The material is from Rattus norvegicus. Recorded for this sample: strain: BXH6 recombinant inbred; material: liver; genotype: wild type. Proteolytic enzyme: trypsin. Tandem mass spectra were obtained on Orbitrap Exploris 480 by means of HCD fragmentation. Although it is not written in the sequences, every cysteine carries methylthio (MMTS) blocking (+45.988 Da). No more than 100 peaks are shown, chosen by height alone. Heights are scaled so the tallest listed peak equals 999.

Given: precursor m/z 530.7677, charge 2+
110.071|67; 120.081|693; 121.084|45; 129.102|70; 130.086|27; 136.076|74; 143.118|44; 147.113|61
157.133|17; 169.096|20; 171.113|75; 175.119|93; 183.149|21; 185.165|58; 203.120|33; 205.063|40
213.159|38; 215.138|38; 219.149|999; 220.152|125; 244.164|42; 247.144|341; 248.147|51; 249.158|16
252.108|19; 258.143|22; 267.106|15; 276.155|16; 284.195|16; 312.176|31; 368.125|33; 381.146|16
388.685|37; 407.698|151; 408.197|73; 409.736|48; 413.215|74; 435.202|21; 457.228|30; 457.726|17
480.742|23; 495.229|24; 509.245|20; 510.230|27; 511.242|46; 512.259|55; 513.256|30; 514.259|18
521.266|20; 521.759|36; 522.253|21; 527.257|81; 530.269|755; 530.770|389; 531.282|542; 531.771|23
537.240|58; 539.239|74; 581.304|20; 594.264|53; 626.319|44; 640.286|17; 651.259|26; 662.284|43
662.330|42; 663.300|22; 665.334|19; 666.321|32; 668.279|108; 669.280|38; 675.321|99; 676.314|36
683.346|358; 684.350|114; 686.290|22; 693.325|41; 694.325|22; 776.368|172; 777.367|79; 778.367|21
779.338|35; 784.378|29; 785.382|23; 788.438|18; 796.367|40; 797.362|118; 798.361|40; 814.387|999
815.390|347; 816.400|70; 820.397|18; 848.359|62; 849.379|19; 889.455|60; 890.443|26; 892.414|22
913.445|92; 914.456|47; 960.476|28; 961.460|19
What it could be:
* FVMGVNHEK: high, 99%
PTMs: none
Chemical formula: C47H73N13O13S
Calculated monoisotopic mass: 1059.5172 Da
Mass error: +3.5 ppm
Bond coverage: 8 of 8
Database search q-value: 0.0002
Observed mass: 1059.521 Da
Order not fixed by the main ion series: none
Assigned peaks: 147.113 y1 | 276.155 y2 | 413.215 y3 | 527.257 y4 | 626.319 y5 | 683.346 y6 | 814.387 y7 | 407.698 y7++ | 913.445 y8 | 457.228 y8++ | 247.144 b2 | 435.202 b4 | 129.102 y1-H2O | 130.086 y1-NH3 | 258.143 y2-H2O | 509.245 y4-H2O | 510.230 y4-NH3 | 665.334 y6-H2O | 666.321 y6-NH3 | 796.367 y7-H2O | 797.362 y7-NH3 | 219.149 a2 | 521.759 prec-H2O++ | 522.253 prec-NH3++ | 252.108 internal NH | 267.106 internal HE | 408.197 internal GVNH | 110.071 imm. H | 120.081 imm. F | 121.084 imm. F M+1 | 220.152 a2 M+1 | 248.147 b2 M+1 | 457.726 y8++ M+1 | 684.350 y6 M+1 | 798.361 y7-NH3 M+1 | 815.390 y7 M+1 | 816.400 y7 M+2 | 914.456 y8 M+1